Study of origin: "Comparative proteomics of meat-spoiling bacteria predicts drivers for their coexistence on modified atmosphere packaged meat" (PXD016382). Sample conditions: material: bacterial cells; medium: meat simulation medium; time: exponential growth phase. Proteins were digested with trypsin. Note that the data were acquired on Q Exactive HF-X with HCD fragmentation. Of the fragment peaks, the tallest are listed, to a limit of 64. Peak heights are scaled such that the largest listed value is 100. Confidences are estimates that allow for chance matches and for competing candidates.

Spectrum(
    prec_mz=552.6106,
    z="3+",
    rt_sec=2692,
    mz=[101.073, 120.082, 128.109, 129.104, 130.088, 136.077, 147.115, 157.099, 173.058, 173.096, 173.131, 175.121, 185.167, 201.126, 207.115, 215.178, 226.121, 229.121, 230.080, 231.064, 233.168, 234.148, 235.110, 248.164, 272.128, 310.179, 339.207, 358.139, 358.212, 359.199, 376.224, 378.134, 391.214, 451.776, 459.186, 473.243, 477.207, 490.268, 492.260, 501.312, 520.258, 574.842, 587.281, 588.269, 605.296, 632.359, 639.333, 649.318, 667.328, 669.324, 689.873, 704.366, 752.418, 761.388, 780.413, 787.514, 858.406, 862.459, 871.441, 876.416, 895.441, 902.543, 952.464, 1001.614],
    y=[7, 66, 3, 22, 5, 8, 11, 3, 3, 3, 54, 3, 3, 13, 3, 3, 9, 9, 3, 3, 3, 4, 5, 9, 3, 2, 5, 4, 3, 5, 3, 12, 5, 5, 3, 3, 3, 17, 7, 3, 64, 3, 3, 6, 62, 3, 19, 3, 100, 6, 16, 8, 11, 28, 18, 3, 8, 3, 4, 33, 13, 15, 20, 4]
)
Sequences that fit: {"RFSEFLDGVDNQTK": 0.99}
Mods: none | Elemental formula: C72H110N20O25 | Error: +9.0 ppm | Neutral mass: 1654.810 Da | Stretches of unproven order: R1-S3
Labelled peaks:
y1+: 147.115
y2+: 248.164
y3+: 376.224
y4+: 490.268
y5+: 605.296
y6+: 704.366
y7+: 761.388
y8+: 876.416
b3+: 391.214
b4+: 520.258
b5+: 667.328
b6+: 780.413
b7+: 895.441
b8+: 952.464
y1-H2O+: 129.104
y1-NH3+: 130.088
y3-H2O+: 358.212
y3-NH3+: 359.199
y4-NH3+: 473.243
y5-H2O+: 587.281
y5-NH3+: 588.269
y8-H2O+: 858.406
b5-H2O+: 649.318
a4+: 492.260
a5+: 639.333
a6+: 752.418
internal GV: 157.099
internal DG: 173.058
internal LD-CO: 201.126
internal FS-CO: 207.115
internal LD: 229.121
internal DN: 230.080
internal FS: 235.110
internal DGV: 272.128
internal DNQ: 358.139
internal DNQT: 459.186
immonium Q: 101.073
immonium F: 120.082